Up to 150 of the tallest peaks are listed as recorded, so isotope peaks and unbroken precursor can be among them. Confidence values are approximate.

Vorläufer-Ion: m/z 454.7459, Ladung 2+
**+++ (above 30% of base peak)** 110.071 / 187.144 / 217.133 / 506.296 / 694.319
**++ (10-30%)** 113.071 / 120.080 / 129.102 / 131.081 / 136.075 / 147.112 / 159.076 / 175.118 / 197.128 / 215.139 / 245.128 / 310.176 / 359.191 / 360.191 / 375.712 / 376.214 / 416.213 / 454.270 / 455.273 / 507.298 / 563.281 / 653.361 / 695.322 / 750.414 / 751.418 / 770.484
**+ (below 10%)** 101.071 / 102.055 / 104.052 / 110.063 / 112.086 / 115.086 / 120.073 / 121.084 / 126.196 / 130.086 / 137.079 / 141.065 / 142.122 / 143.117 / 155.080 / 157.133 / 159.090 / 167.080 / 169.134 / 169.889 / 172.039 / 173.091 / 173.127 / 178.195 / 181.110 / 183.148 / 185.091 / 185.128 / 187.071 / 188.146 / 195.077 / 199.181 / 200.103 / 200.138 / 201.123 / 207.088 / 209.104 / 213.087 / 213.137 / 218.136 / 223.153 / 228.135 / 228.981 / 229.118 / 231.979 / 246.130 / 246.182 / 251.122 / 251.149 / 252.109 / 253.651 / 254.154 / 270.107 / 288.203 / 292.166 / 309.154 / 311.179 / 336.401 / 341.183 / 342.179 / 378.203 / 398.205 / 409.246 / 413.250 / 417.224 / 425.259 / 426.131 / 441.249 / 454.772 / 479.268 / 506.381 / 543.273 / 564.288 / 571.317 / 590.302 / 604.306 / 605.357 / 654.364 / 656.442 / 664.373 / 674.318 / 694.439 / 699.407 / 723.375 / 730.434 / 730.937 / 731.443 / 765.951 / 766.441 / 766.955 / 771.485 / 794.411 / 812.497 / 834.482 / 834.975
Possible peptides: {"ASPFPVYK": "secure"}
Chemical formula: C45H65N9O11 | Theoretical neutral mass: 907.4804 Da | Mass error: -3.4 ppm | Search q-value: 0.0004 | Protein match: Contactin-1 (CNTN1, Q12860) | Position in protein: 69-76 | Neutral mass: 907.477 Da | Order taken from the database: A1-S2
Peak labels:
F immonium: 120.080
F immonium isotope: 121.084
y1-H2O: 129.102
y1-NH3: 130.086
a2: 131.081
Y immonium: 136.075
Y immonium isotope: 137.079
b2-H2O: 141.065
y1: 147.112
b2: 159.076
a3: 228.135
y4++: 253.651
y4++ isotope: 254.154
y2-H2O: 292.166
y2: 310.176
y2 isotope: 311.179
internal-PFP: 342.179
internal-PVY: 360.191
y6++: 375.712
y6++ isotope: 376.214
y3: 409.246
internal-PFPV: 441.249
y4: 506.296
y4 isotope: 507.298
y5: 653.361
y5 isotope: 654.364
y6: 750.414
y6 isotope: 751.418

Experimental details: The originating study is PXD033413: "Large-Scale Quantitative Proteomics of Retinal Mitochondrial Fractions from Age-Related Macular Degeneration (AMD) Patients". Sample: Homo sapiens. Sample conditions: material: retinal pigment epithelium, organelle-enriched fraction; clinical group: no AMD (Minnesota Grading System stage 1). The peptides result from digestion with trypsin. The peptides were measured on Orbitrap Fusion Lumos.